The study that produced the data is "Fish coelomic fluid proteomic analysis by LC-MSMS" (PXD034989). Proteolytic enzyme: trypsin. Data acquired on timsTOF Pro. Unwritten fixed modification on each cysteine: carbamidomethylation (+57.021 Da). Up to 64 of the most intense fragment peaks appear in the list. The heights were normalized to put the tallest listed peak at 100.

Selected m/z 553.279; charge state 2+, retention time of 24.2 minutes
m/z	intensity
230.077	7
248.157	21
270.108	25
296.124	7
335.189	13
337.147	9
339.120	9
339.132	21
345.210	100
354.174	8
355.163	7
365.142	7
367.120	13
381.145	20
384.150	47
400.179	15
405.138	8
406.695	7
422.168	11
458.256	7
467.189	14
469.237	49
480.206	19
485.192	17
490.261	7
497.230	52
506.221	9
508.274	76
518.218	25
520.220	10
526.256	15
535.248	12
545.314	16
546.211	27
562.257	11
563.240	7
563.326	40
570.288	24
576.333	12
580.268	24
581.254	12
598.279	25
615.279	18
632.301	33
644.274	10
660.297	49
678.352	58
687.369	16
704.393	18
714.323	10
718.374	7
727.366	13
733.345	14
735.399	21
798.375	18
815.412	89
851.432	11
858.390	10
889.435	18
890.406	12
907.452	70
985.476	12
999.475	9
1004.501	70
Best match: TPGDNIYPTK - 99%
Modified residues: none | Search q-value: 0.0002 | Protein: Coagulation factor VIIi (f7i, A0A6P6NS66) | Neutral mass: 1104.543 Da
Assigned peaks:
230.077	7	?
248.157	21	y2
270.108	25	int(PGD)
296.124	7	?
335.189	13	?
337.147	9	?
339.120	9	?
339.132	21	?
345.210	100	y3
354.174	8	?
355.163	7	?
365.142	7	?
367.120	13	?
381.145	20	?
384.150	47	int(PGDN)
400.179	15	int(GDNI)
405.138	8	?
406.695	7	?
422.168	11	?
458.256	7	?
467.189	14	b5-H2O
469.237	49	?
480.206	19	?
485.192	17	b5
490.261	7	y4-H2O
497.230	52	int(PGDNI)
506.221	9	int(DNIY)
508.274	76	y4
518.218	25	?
520.220	10	?
526.256	15	?
535.248	12	?
545.314	16	?
546.211	27	?
562.257	11	?
563.240	7	?
563.326	40	?
570.288	24	a6
576.333	12	?
580.268	24	b6-H2O
581.254	12	b6-NH3
598.279	25	b6
615.279	18	?
632.301	33	?
644.274	10	?
660.297	49	int(PGDNIY)
678.352	58	?
687.369	16	?
704.393	18	?
714.323	10	?
718.374	7	y6-NH3
727.366	13	?
733.345	14	?
735.399	21	y6
798.375	18	?
815.412	89	?
851.432	11	?
858.390	10	b8
889.435	18	y8-H2O
890.406	12	y8-NH3
907.452	70	y8
985.476	12	?
999.475	9	?
1004.501	70	y9